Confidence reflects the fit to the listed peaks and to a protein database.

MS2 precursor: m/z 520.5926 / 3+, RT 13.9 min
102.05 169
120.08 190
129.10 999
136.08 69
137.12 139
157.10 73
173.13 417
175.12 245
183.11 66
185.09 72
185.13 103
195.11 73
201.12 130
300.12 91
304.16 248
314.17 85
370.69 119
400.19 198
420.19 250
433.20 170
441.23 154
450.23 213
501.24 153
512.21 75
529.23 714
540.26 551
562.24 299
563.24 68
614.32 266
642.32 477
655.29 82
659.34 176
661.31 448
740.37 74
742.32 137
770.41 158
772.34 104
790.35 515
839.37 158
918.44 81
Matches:
  RNEELKEVEEER	0.99
Modified residues: none
Molecular formula: C63H106N20O26
Theoretical neutral mass: 1558.7587 Da
Mass error: -1.8 ppm
Organism: Homo sapiens
Neutral mass: 1558.756 Da
Stretches of unproven order: R1-E3
Peak annotations: {"immonium E": 102.05, "y1": 175.12, "y2": 304.16, "b3": 400.19, "y3": 433.20, "b7-18^2": 441.23, "b7^2": 450.23, "a4": 501.24, "b4-17": 512.21, "b4": 529.23, "y4": 562.24, "a5": 614.32, "b5": 642.32, "y5": 661.31, "b6": 770.41, "y6-18": 772.34, "y6": 790.35, "y7": 918.44}

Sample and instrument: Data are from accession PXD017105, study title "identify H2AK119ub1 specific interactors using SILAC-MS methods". The origin of the sample is Homo sapiens. The sample: strain: HEK293T; material: nuclear extract pull-down; extract: mononucleosome pull-down, in-gel digest; bait: H2AK119ub1 mononucleosome and unmodified H2A mononucleosome mixed. The peptides come from proteins digested with trypsin. Tandem mass spectra were obtained on Q Exactive by means of HCD fragmentation.